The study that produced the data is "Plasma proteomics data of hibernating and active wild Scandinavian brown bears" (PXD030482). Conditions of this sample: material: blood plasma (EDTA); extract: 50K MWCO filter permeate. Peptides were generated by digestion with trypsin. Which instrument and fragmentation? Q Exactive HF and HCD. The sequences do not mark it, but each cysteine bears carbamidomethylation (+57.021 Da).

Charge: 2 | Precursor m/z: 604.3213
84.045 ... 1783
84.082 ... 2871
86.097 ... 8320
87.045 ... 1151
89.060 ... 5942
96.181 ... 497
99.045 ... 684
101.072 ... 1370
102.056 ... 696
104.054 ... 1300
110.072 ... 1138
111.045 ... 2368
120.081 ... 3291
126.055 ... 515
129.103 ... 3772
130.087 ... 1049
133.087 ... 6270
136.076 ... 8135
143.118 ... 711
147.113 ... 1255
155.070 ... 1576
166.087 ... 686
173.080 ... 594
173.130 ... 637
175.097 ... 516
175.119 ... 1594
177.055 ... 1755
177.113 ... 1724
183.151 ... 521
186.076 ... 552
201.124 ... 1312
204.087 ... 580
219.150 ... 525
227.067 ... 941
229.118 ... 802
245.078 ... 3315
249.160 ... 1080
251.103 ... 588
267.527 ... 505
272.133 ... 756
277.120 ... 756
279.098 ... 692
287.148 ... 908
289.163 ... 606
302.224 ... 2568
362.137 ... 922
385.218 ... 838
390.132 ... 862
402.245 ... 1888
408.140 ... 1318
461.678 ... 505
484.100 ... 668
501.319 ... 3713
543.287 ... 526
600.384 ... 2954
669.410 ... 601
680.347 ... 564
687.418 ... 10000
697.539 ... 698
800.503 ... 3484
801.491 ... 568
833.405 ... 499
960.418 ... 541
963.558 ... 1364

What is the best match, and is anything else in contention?
EDYLSVVLNR
Posterior probability: 99%

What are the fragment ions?
| m/z | ion |
|---|---|
| 84.045 | imm. E-H2O |
| 86.097 | imm. L/I |
| 102.056 | a1 |
| 136.076 | imm. Y |
| 173.130 | int. LS-CO |
| 175.119 | y1 |
| 201.124 | int. LS |
| 227.067 | b2-H2O |
| 245.078 | b2 |
| 251.103 | int. DY-CO |
| 272.133 | y2-NH3 |
| 279.098 | int. DY |
| 289.163 | y2 |
| 385.218 | y3-NH3 |
| 390.132 | b3-H2O |
| 402.245 | y3 |
| 408.140 | b3 |
| 501.319 | y4 |
| 600.384 | y5 |
| 669.410 | y6-H2O |
| 687.418 | y6 |
| 800.503 | y7 |
| 963.558 | y8 |

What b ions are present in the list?
b2 and b3.

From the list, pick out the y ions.
y1, y2, y3, y4, y5, y6, y7 and y8.

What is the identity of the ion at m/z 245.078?
The annotation at m/z 245.078 is b2, which stands for the first 2 residues (ED), charge 1+.

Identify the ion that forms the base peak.
m/z 687.418 represents y6, namely the last 6 residues (SVVLNR), charge 1+.